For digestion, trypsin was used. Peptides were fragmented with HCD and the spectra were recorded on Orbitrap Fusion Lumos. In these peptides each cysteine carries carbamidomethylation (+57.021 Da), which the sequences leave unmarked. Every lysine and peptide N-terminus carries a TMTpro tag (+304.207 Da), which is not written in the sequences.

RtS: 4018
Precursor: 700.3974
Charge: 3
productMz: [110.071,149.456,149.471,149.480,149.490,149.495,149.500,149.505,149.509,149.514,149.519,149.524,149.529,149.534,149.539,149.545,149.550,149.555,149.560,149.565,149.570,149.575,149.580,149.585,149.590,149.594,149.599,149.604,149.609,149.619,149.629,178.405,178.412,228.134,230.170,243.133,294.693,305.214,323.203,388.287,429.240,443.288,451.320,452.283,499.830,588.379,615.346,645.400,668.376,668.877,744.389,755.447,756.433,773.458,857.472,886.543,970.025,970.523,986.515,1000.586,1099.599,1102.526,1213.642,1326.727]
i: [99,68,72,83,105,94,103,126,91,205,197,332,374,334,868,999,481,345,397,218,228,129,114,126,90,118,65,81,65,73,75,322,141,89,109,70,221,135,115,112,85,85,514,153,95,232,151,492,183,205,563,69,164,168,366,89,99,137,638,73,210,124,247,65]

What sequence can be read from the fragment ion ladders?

With a charge of 3+, the precursor at m/z 700.3974 amounts to 2098.170 Da as a neutral molecule.

y ions in order from the C-terminus, measured from water plus a proton (19.018):
y1 451.320: +432.302 = K(+304.21)
y2 588.379: +137.059 = H
y3 645.400: +57.021 = G
y4 773.458: +128.058 = Q
y5 886.543: +113.085 = L/I
y6 1000.586: +114.043 = N
The gap from the last y ion to the whole peptide (MH+) is 1098.59, which corresponds to an unassigned stretch

Stepping through the b ions from the N-terminus, beginning from a proton (1.007):
b1 452.283: +451.276 = F with the terminal +304.21
b2 615.346: +163.063 = Y
b3 744.389: +129.043 = E
b4 857.472: +113.083 = L/I
b5 986.515: +129.043 = E
b6 1099.599: +113.084 = L/I
b7 1213.642: +114.043 = N
b8 1326.727: +113.085 = L/I

The peptide in the match is FYELELNIQGHK, at 2098.171 Da by calculation. These steps cannot tell L from I.

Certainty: firm, 99%
Identified fragments:
y_1: 451.32
y_2: 588.38
y_2(2+): 294.69
y_3: 645.40
y_3(2+): 323.20
y_4: 773.46
y_5: 886.54
y_6: 1000.59
b_1: 452.28
b_2: 615.35
b_3: 744.39
b_4: 857.47
b_5: 986.52
b_6: 1099.60
b_7: 1213.64
b_8: 1326.73
y_4-18: 755.45
y_4-17: 756.43
immonium H: 110.07
tag ion: 305.21